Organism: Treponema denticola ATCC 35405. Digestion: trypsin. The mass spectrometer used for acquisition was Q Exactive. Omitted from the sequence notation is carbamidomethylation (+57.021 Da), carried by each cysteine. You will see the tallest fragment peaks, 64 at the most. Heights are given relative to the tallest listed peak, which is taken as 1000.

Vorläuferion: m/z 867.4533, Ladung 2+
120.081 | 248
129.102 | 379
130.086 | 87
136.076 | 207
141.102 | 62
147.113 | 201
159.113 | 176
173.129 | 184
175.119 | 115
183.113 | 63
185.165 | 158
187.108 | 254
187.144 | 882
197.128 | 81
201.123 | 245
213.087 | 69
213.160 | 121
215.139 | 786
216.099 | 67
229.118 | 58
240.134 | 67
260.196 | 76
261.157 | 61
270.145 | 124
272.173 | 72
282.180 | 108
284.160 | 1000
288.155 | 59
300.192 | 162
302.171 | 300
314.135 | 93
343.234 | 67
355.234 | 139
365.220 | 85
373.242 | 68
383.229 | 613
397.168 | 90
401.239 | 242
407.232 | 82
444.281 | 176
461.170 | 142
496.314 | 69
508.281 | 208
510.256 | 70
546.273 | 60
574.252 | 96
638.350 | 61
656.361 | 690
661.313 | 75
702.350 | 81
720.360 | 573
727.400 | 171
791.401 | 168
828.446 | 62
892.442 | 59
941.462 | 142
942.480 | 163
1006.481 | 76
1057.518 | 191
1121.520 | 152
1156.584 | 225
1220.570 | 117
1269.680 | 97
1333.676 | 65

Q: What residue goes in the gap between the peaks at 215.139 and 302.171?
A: For a gap of 87.032, the match is serine (S), with residue mass 87.032.

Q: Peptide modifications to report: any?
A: Yes, specifically oxidation on M14.

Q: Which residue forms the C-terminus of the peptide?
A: K, lysine.

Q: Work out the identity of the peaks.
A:
- y1 +K, 147.113
- y2 +I, 260.196
- y3 +M(ox), 407.232
- y4 +T, 508.281
- y6 +PD, 720.360
- y7 +A, 791.401
- y8 +T, 892.442
- y9 +N, 1006.481
- y10 +D, 1121.520
- y11 +V, 1220.570
- y12 +I, 1333.676
- b2 +TL, 215.139
- b3 +S, 302.171
- b4 +V, 401.239
- y1-H2O, 129.102
- y1-NH3, 130.086
- y3-CH4SO, 343.234
- y4-CH4SO, 444.281
- y6-CH4SO, 656.361
- y6-H2O, 702.350
- y7-CH4SO, 727.400
- y8-CH4SO, 828.446
- y10-CH4SO, 1057.518
- y11-CH4SO, 1156.584
- b2-H2O, 197.128
- b3-H2O, 284.160
- b4-H2O, 383.229
- b5-H2O, 496.314
- a2, 187.144
- a4, 373.242
- internal SV-CO, 159.113
- internal LS-CO, 173.129
- internal LS-H2O, 183.113
- internal VI-CO, 185.165
- internal SV, 187.108
- internal LS, 201.123
- internal PD, 213.087
- internal VI, 213.160
- internal NT, 216.099
- internal TAP, 270.145
- internal LSV-H2O, 282.180
- internal LSV, 300.192
- internal PDT, 314.135
- internal PDTM(ox), 461.170
- internal PDTM(ox)I, 574.252

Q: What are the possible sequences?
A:
- TLSVIVDNTAPDTM(ox)IK [very high, 99%]